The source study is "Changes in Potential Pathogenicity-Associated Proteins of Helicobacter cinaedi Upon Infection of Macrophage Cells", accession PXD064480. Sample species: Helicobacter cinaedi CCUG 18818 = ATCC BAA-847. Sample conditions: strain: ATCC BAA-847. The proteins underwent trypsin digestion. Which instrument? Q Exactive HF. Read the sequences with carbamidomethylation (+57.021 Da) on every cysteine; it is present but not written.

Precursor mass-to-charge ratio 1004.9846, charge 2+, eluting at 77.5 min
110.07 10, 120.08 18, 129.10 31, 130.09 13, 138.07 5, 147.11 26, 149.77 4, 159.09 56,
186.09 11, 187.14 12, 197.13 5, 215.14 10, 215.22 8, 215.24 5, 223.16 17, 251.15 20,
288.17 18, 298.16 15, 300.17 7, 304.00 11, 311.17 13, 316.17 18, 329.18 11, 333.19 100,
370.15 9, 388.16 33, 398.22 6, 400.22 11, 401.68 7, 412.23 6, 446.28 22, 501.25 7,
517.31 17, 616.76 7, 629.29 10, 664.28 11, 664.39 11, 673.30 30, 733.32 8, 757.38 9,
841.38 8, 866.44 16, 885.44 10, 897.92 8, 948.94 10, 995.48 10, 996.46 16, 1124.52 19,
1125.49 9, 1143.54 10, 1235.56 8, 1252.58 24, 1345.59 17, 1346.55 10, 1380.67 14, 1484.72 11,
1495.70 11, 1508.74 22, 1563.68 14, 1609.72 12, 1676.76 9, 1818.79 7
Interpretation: ITNANDKQEESDFALWK (confident)
Modified residues: none
Theoretical neutral mass: 2007.9538 Da
Precursor mass error: +0.4 ppm
Matched intensity: 69%
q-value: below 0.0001
Protein match: Cysteine--tRNA ligase (cysS, A0ABN0B845)
Order not shown by the fragments: I1-T2, S11-D12
Marked peaks:
y1	147.11
y2	333.19
y3	446.28
y4	517.31
y5	664.39
y7	866.44
y8	995.48
y9	1124.52
y10	1252.58
y11	1380.67
y12	1495.70
y13	1609.72
y15 2+	897.92
b2	215.14
b3	329.18
b4	400.22
b6	629.29
b7	757.38
b8	885.44
b10	1143.54
b12	1345.59
b12 2+	673.30
b14	1563.68
b15	1676.76
y1-H2O	129.10
y1-NH3	130.09
y2-NH3	316.17
y10-NH3	1235.56
b2-H2O	197.13
b3-H2O	311.17
a2	187.14
prec-NH3 2+	996.46
internal NA	186.09
internal LW	300.17
imm. F	120.08
imm. W	159.09